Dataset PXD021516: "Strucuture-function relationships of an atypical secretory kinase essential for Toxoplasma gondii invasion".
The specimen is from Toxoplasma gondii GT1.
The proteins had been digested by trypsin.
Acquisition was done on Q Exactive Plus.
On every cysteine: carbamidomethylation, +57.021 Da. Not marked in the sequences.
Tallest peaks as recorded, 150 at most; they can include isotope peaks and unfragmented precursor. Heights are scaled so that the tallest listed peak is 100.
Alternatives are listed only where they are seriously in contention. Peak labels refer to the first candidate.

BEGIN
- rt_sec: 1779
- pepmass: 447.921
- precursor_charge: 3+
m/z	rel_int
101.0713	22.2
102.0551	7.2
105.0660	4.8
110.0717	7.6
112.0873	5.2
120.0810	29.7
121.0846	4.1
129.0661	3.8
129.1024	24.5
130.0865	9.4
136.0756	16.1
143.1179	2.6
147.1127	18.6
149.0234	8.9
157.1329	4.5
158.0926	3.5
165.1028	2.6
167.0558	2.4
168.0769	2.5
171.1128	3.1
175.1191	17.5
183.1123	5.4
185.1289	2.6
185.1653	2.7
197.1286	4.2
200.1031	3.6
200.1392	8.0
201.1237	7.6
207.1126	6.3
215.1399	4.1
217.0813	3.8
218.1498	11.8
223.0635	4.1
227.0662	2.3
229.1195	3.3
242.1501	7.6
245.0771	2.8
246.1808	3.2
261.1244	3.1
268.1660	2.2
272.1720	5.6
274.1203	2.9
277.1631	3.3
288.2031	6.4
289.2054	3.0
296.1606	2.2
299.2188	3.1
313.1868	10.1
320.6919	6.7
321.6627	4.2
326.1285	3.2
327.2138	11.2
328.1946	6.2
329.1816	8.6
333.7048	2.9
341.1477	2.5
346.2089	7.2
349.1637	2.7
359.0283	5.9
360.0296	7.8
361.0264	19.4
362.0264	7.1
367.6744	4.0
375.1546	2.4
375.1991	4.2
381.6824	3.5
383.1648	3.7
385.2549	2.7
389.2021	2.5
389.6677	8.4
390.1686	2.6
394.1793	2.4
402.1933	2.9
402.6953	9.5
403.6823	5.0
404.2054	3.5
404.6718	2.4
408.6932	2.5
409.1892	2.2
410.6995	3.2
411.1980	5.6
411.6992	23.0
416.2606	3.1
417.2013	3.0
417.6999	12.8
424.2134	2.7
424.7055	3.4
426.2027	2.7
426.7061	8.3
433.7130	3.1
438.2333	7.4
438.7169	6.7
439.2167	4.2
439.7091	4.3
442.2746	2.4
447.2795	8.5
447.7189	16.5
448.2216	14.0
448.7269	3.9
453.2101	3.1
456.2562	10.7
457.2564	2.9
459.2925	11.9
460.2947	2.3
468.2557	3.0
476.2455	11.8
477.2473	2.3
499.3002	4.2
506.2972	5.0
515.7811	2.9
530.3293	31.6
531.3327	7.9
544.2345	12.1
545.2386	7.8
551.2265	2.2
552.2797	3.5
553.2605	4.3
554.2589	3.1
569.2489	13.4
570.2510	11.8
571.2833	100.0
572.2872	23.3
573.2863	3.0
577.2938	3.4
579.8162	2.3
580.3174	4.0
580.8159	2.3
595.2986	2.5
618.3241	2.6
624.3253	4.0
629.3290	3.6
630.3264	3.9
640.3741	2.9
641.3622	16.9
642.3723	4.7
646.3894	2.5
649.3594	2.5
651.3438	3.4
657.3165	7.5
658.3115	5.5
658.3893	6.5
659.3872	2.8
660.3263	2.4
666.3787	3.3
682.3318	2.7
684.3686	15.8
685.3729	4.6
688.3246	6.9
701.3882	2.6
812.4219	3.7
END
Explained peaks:
147.1127  y1
218.1498  y2
346.2089  y3
459.2925  y4
530.3293  y5
658.3893  y6
327.2138  b3
456.2562  b4
571.2833  b5
684.3686  b6
812.4219  b7
129.1024  y1-H2O
130.0865  y1-NH3
200.1392  y2-H2O
201.1237  y2-NH3
329.1816  y3-NH3
641.3622  y6-NH3
299.2188  a3
313.1868  int LQA
101.0713  Imm-Q
102.0551  Imm-E
112.0873  Imm-R-NH3
457.2564  b4 13C
460.2947  y4 13C
531.3327  y5 13C
572.2872  b5 13C
573.2863  b5 13C2
659.3872  y6 13C
685.3729  b6 13C
Assignment: RAVEDLQALQAK (confidence 99%)
Mods: none
Molecular formula: C57H100N18O19
Explained intensity: 39%
Cleavages seen: 9 of 11
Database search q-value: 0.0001
Neutral mass: 1340.741 Da